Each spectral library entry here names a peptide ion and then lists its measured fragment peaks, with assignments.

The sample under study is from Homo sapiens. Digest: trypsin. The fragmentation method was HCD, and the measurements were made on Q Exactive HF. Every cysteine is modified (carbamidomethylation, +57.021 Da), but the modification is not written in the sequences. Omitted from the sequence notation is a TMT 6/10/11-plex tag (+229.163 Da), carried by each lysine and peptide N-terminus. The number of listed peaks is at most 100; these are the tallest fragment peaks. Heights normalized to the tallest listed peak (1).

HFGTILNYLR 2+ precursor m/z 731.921
110.0717 : 0.74 imm(H), 115.0869 : 0.04, 120.0810 : 0.12 imm(F), 136.0758 : 0.22 imm(Y), 155.1262 : 0.04, 156.0770 : 0.04, 158.0925 : 0.06 y1-NH3, 158.1362 : 0.03
159.0918 : 0.03, 166.0612 : 0.05, 173.1287 : 0.03, 173.1496 : 0.08, 175.1190 : 0.17 y1, 175.1565 : 0.04, 176.1597 : 0.05, 176.1661 : 0.08
186.0956 : 0.03, 186.1531 : 0.09, 188.1598 : 0.06, 188.1661 : 0.08, 195.0876 : 0.04, 207.1242 : 0.04, 209.7247 : 0.07, 214.0904 : 0.08
226.1189 : 0.04, 228.1344 : 0.05, 229.1670 : 0.04, 230.1704 : 1.00 tag ion, 230.1768 : 0.47, 232.1011 : 0.03, 235.1191 : 0.10, 237.1527 : 0.04
248.1810 : 0.32, 248.1874 : 0.07, 254.1504 : 0.03, 285.1350 : 0.04, 301.2076 : 0.03, 301.2433 : 0.04, 305.6822 : 0.11, 315.2581 : 0.06
317.2090 : 0.04, 319.6799 : 0.18, 327.6817 : 0.05, 329.2390 : 0.03, 336.6872 : 0.03, 339.2338 : 0.07 a1, 343.2530 : 0.09, 348.1905 : 0.24
367.2283 : 0.10 b1, 368.7039 : 0.04, 376.2461 : 0.03, 376.2748 : 0.15, 377.7090 : 0.08, 382.7012 : 0.14, 384.2968 : 0.22, 386.2306 : 0.03
386.6951 : 0.07, 391.7065 : 0.35, 393.2297 : 0.04 b5++, 404.2409 : 0.15, 425.2463 : 0.05, 434.2515 : 0.07, 439.2435 : 0.06, 439.2934 : 0.03
448.2489 : 0.04, 473.3286 : 0.09, 476.7592 : 0.11, 490.3201 : 0.04, 497.3810 : 0.05, 502.2656 : 0.03, 506.2798 : 0.05, 511.2703 : 0.29
513.3607 : 0.04, 514.3000 : 0.04 b2, 520.2754 : 0.08, 548.2839 : 0.03 y4-NH3, 554.4023 : 0.11, 560.8063 : 0.03, 610.3580 : 0.05, 635.3246 : 0.09
638.3525 : 0.11, 641.4338 : 0.22, 651.4556 : 0.06, 654.3575 : 0.04 b4-H2O, 672.3667 : 0.10 b4, 674.3919 : 0.04, 695.3753 : 0.04, 754.5181 : 0.06
782.4070 : 0.03, 785.4496 : 0.05 b5, 788.4346 : 0.07, 841.5523 : 0.04, 898.5388 : 0.03 b6, 949.5472 : 0.07 y8, 1012.5806 : 0.04 b7, 1096.6158 : 0.09 y9
1233.6787 : 0.03, 1304.7072 : 0.06, 1305.7098 : 0.06, 1308.7123 : 0.07
How sure: 99%

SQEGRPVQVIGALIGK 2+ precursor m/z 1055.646
110.0716 : 0.12, 110.6313 : 0.03, 112.0874 : 0.04 imm(R-NH3), 117.3474 : 0.04, 138.0551 : 0.31, 155.1262 : 0.04, 158.1360 : 0.03, 168.0657 : 0.08
169.1336 : 0.06, 173.1497 : 0.09, 175.1563 : 0.04, 176.1598 : 0.06, 176.1660 : 0.03, 186.1530 : 0.09, 188.1598 : 0.08, 188.1653 : 0.03
197.1286 : 0.05, 204.0870 : 0.05, 217.4595 : 0.03, 229.1669 : 0.04, 230.1703 : 1.00 tag ion, 230.1767 : 0.22, 289.2074 : 0.03 a1, 301.2074 : 0.08
304.3723 : 0.08, 307.0296 : 0.03, 317.2027 : 0.09 b1, 325.1869 : 0.08 internal-PVQ, 343.2538 : 0.04, 376.2759 : 0.29 y1, 417.2658 : 0.04 a2, 424.2551 : 0.04 internal-PVQV
433.2974 : 0.58 y2, 444.2718 : 0.20, 445.2607 : 0.07 b2, 472.2718 : 0.03, 546.3104 : 0.07 a3, 546.3820 : 0.28 y3, 547.7939 : 0.03 b8-NH3++, 574.3040 : 0.14 b3
591.8441 : 0.05, 597.3297 : 0.03 b9-NH3++, 606.3407 : 0.03, 630.3423 : 0.03, 631.3251 : 0.04 b4, 648.3521 : 0.06, 659.4643 : 0.13 y4, 662.3832 : 0.04 b10++
669.5438 : 0.03, 690.8936 : 0.09 b11++, 691.3459 : 0.04, 691.3953 : 0.10 b11++ isotope, 697.0013 : 0.04, 712.4141 : 0.08, 726.4114 : 0.18 b12++, 730.5013 : 0.06 y5
742.4058 : 0.07, 745.4039 : 0.23, 768.9933 : 0.11 y13++, 770.4002 : 0.28 b5-NH3, 782.9540 : 0.06 b13++, 783.4559 : 0.07 b13++ isotope, 787.4259 : 0.15 b5, 787.5240 : 0.18 y6
825.5067 : 0.03, 839.9987 : 0.03, 900.6083 : 0.12 y7, 955.5529 : 0.06, 966.5227 : 0.10 b7-NH3, 999.6798 : 0.03 y8, 1047.1283 : 0.14 precursor-NH3++, 1094.5774 : 0.12 b8-NH3
1127.7340 : 0.07 y9, 1183.6846 : 0.04, 1193.6475 : 0.10 b9-NH3, 1211.6775 : 0.05, 1295.7646 : 0.07, 1306.7255 : 0.03 b10-NH3, 1323.8560 : 0.13 y11, 1380.7739 : 0.04 b11
1381.7842 : 0.05 b11 isotope, 1408.6096 : 0.03, 1423.8230 : 0.08, 1434.7854 : 0.04 b12-NH3, 1435.7946 : 0.05 b12-NH3 isotope, 1452.8115 : 0.03, 1536.9059 : 0.10 a13, 1564.9012 : 0.05 b13
1581.4065 : 0.03, 1628.4567 : 0.03, 1649.9926 : 0.09, 1650.9915 : 0.15, 1736.0049 : 0.04, 1753.0231 : 0.11, 1881.1160 : 0.08, 1936.1302 : 0.13
1939.1394 : 0.12, 1952.1609 : 0.06, 1953.1520 : 0.25, 1956.1604 : 0.50
How sure: 99%

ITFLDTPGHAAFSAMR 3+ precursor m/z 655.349
110.0717 : 1.00 imm(H), 112.0873 : 0.03 imm(R-NH3), 120.0811 : 0.31 imm(F), 136.0758 : 0.10, 138.0663 : 0.02, 158.0925 : 0.08 y1-NH3, 159.0918 : 0.04, 159.1395 : 0.03
167.0816 : 0.03, 167.0929 : 0.07 internal-GH-CO, 173.1497 : 0.03, 175.0901 : 0.03, 175.1191 : 0.16 y1, 176.1597 : 0.03, 176.1661 : 0.08, 181.1085 : 0.04 internal-HA-CO
185.1277 : 0.02, 186.1529 : 0.03, 188.1597 : 0.02, 188.1662 : 0.06, 195.0877 : 0.06 internal-GH, 209.1035 : 0.08 internal-HA, 212.1029 : 0.02, 221.1285 : 0.04
229.1733 : 0.03, 230.1702 : 0.52 tag ion, 230.1766 : 0.58, 248.1807 : 0.18, 248.1872 : 0.08, 262.1298 : 0.03, 264.1454 : 0.04, 266.1249 : 0.04 internal-GHA
288.1340 : 0.04 internal-AFS-H2O, 289.1329 : 0.06 y2-NH3, 292.1402 : 0.05 internal-PGH, 294.1195 : 0.03, 306.1447 : 0.03 internal-AFS, 315.2588 : 0.10 a1, 315.2662 : 0.09, 343.2539 : 0.12 b1
343.2613 : 0.08, 348.1553 : 0.03, 359.1716 : 0.04, 360.1702 : 0.03 y3-NH3, 363.1774 : 0.02 internal-PGHA, 376.2755 : 0.11, 377.2386 : 0.03, 384.2965 : 0.12
400.2761 : 0.04, 426.2905 : 0.04 b2-H2O, 444.3020 : 0.20 b2, 445.7191 : 0.05 y8++, 456.7107 : 0.03, 464.2285 : 0.05 y4, 467.2289 : 0.03, 478.2861 : 0.06
481.3491 : 0.07, 489.3597 : 0.03, 495.2232 : 0.02, 527.3445 : 0.03, 538.3699 : 0.05, 549.3604 : 0.03, 557.3314 : 0.09, 563.3759 : 0.06 a3
570.3781 : 0.03, 573.3601 : 0.04 b3-H2O, 577.3549 : 0.05, 591.3706 : 0.24 b3, 611.2974 : 0.10 y5, 623.4017 : 0.08, 651.4547 : 0.11, 657.4075 : 0.08
657.8693 : 0.04, 669.4504 : 0.10, 670.4142 : 0.05, 682.3343 : 0.27 y6, 690.4079 : 0.05, 704.4542 : 0.11 b4, 753.3712 : 0.35 y7, 770.4905 : 0.03
798.4727 : 0.03, 811.9683 : 0.09, 819.4818 : 0.42 b5, 837.4771 : 0.05, 863.5334 : 0.08, 876.5023 : 0.03, 890.4303 : 0.06 y8, 902.5178 : 0.05 b6-H2O
904.0266 : 0.07, 912.5173 : 0.05, 920.5287 : 0.09 b6, 947.4520 : 0.10 y9, 972.4827 : 0.07, 1044.5033 : 0.07 y10, 1074.6066 : 0.06 b8, 1091.6780 : 0.03
1156.6003 : 0.03, 1257.6515 : 0.02, 1464.7981 : 0.13, 1648.9191 : 0.05
How sure: 99%